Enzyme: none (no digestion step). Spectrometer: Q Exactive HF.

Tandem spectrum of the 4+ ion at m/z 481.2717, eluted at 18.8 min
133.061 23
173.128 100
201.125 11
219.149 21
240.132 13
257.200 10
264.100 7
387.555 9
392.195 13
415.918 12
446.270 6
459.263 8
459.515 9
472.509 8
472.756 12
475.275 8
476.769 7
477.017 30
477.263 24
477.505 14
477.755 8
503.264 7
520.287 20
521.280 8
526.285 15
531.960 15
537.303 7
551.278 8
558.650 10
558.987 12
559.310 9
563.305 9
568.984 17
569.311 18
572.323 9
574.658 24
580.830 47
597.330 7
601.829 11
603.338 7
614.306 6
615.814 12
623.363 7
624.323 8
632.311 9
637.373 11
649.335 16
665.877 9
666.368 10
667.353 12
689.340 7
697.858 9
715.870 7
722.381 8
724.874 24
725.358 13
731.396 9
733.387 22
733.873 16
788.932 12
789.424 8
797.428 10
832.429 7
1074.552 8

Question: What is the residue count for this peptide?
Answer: 16 residues long.

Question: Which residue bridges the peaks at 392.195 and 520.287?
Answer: The two peaks differ by 128.092; this matches lysine (K), residue mass 128.095.

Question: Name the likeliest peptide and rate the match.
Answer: {"SLKKAFSRQNIEKKMN": "99%"}

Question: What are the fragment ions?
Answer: 173.128 a2, 580.830 b10^2, 477.017 precursor-NH3^4, 724.874 y12-NH3^2, 574.658 y14^3, 133.061 y1, 733.387 y12^2, 520.287 y4, 649.335 y5, 531.960 y13^3, 392.195 y3, 615.814 y10-NH3^2, 788.932 y13-NH3^2, 637.373 b11^2, 201.125 b2, 797.428 y13^2, 632.311 y5-NH3, 697.858 y11^2, 387.555 b10^3, 572.323 b10-NH3^2, 459.515 y15^4, 624.323 y10^2, 476.769 precursor-H2O^4, 689.340 y11-NH3^2, 597.330 b15^3, 264.100 y2, 503.264 y4-NH3